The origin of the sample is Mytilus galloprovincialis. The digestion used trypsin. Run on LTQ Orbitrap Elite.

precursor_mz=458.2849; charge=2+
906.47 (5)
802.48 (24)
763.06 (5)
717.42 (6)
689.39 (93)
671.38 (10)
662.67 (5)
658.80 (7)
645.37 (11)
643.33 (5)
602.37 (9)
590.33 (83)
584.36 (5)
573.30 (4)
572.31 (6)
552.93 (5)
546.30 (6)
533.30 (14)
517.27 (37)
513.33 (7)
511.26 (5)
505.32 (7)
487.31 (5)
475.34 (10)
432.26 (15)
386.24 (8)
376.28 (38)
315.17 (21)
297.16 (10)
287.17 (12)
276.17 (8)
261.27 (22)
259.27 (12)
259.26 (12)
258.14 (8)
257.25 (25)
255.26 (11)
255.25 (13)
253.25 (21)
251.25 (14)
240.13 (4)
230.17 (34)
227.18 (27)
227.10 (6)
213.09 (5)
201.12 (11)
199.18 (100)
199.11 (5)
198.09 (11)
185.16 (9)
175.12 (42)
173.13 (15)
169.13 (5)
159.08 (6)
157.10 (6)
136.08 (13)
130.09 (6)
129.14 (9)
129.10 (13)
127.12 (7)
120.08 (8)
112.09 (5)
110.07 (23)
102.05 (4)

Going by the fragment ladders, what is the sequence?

The precursor m/z of 458.2849 at charge 2+ translates to a neutral mass of 914.555 Da.

We read the y series from the C-terminus, starting from water plus a proton (19.018):
y1 175.12: +156.10 = R
y2 276.17: +101.05 = T
y ion 432.26: +156.09 = a gap that may be R, or G + V (this step gives no order)
y ion 533.30: +101.04 = T
y ion 590.33: +57.03 = G
y ion 689.39: +99.06 = V
y ion 802.48: +113.09 = L/I
Intact peptide (MH+) less the final y ion: 113.08 = L/I

Together the steps give LLVGT(156.09 Da)TR, with each open stretch written as its mass. L = Leu or Ile.

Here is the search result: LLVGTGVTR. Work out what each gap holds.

- GV: calculated 156.090, observed 156.09
Its calculated mass is 914.555 Da, and the precursor gives 914.555.

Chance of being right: 99%
Ions assigned: 112.09 (imm R-17), 129.10 (internal VG-28), 157.10 (internal VG), 159.08 (internal GT), 173.13 (internal VT-28), 175.12 (y1), 199.18 (a2), 201.12 (internal VT), 227.18 (b2), 240.13 (internal VGT-18), 258.14 (internal VGT), 276.17 (y2), 315.17 (internal VGTG), 432.26 (y4), 533.30 (y5), 572.31 (y6-18), 573.30 (y6-17), 590.33 (y6), 671.38 (y7-18), 689.39 (y7), 802.48 (y8)